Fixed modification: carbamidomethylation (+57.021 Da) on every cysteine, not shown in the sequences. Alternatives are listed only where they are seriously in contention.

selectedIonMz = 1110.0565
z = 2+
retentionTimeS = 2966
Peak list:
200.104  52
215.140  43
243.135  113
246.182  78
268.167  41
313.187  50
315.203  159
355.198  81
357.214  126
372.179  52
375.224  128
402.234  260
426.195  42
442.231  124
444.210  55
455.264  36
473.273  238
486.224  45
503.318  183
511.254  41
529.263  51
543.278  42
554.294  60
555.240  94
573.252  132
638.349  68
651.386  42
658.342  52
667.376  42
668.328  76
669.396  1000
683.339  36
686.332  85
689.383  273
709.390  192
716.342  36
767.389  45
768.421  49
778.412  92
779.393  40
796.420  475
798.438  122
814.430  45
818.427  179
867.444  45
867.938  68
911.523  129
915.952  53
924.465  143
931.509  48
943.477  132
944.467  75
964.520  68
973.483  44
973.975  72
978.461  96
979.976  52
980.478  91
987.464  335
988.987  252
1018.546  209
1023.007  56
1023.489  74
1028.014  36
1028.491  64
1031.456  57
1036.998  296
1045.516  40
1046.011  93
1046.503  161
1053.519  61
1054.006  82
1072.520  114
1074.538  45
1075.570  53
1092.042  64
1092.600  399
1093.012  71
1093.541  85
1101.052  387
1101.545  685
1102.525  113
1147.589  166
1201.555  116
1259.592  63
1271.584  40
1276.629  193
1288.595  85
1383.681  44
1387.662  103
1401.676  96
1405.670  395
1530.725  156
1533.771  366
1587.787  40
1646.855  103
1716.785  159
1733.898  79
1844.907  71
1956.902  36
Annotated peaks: a(2) = 215.140; b(2) = 243.135; y(2) = 246.182; y(3)-18 = 357.214; b(3) = 372.179; y(3) = 375.224; internal ENSL = 444.210; b(4) = 486.224; y(4) = 503.318; b(5)-18 = 555.240; b(5) = 573.252; a(6) = 658.342; b(6)-18 = 668.328; b(6) = 686.332; y(6) = 689.383; y(13)^2 = 767.389; b(7)-18 = 796.420; b(7) = 814.430; y(7) = 818.427; y(15)^2 = 867.444; y(15)^2 M+1 = 867.938; y(16)-17^2 = 915.952; y(16)^2 = 924.465; y(8) = 931.509; b(8) = 943.477; b(17)-18^2 = 978.461; y(17)-18^2 = 979.976; y(17)-17^2 = 980.478; b(17)^2 = 987.464; y(17)^2 = 988.987; y(9) = 1018.546; b(18)-17^2 = 1028.491; b(18)^2 = 1036.998; y(18)^2 = 1053.519; b(9) = 1072.520; prec-18^2 = 1101.052; prec-17^2 = 1101.545; y(10) = 1147.589; b(10) = 1201.555; y(11)-17 = 1259.592; y(11) = 1276.629; b(11) = 1288.595; b(12)-18 = 1383.681; y(12)-18 = 1387.662; b(12) = 1401.676; y(12) = 1405.670; b(13) = 1530.725; y(13) = 1533.771; y(14) = 1646.855; b(15) = 1716.785; y(15) = 1733.898; b(17)-17 = 1956.902
Best match: IEENSLKEEESIEGEKEVK
Est. probability: 0.99
Modified residues: none; Elemental formula: C93H155N23O39; Precursor mass error: +5.9 ppm; Intensity explained: 60%; Cleavages seen: 17 of 18; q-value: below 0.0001; Observed mass: 2218.098 Da; Order not fixed by the main ion series: G14-E15

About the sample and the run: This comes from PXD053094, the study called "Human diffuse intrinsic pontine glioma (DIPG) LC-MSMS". The sample is from Homo sapiens. Conditions of this sample: material: anti-Flag immunoprecipitate from whole-cell lysate; extract: Flag affinity pull-down, SDS-PAGE gel bands. Proteins were digested with trypsin. Instrument: Q Exactive HF; fragmentation: HCD.